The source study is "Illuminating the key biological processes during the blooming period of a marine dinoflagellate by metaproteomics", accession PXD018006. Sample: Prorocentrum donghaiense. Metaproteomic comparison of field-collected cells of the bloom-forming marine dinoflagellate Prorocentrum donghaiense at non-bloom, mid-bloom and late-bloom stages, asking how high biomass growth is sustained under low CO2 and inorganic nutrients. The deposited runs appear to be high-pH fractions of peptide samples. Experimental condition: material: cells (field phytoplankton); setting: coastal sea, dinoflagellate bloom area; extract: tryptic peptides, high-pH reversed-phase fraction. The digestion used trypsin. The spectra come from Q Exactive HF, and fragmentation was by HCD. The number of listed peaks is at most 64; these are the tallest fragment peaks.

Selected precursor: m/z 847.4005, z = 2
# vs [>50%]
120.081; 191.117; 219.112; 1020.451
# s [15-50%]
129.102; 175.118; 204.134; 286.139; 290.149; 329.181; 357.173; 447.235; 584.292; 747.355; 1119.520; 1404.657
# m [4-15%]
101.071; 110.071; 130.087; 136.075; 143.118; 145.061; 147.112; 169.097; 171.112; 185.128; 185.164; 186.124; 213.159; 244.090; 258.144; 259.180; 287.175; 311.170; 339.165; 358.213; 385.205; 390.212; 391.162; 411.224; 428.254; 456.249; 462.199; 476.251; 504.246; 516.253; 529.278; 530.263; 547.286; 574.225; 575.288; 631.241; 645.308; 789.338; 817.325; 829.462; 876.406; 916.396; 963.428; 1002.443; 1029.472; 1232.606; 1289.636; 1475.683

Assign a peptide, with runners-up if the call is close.
1. AFADGLVGSEYHGWGK: confident

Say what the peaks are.
- a2, 191.117
- b2, 219.112
- y9, 1020.451
- F immonium, 120.081
- y10, 1119.520
- y4, 447.235
- y5, 584.292
- y2, 204.134
- int(DGL), 286.139
- y1-H2O, 129.102
- y13, 1404.657
- y6, 747.355
- b3, 290.149
- int(ADGL), 357.173
- H immonium, 110.071
- y1, 147.112
- y8, 963.428
- y9-H2O, 1002.443
- y14, 1475.683
- y11, 1232.606
- y12, 1289.636
- a6, 547.286
- y3, 390.212
- int(LV-CO), 185.164
- y1-NH3, 130.087
- Y immonium, 136.075
- int(ADG), 244.090
- int(GL), 171.112
- int(DGLV), 385.205
- b6, 575.288
- y7, 876.406
- b5, 462.199
- int(GL-CO), 143.118
- int(GS), 145.061
- int(LV), 213.159
- y12++, 645.308
- int(FADG), 391.162
- y2-H2O, 186.124

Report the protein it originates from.
Chlorophyll a-b binding protein, chloroplastic (PCOR1329_LOCUS26622, A0ABN9S5I1, Prorocentrum cordatum), residues 88 to 103.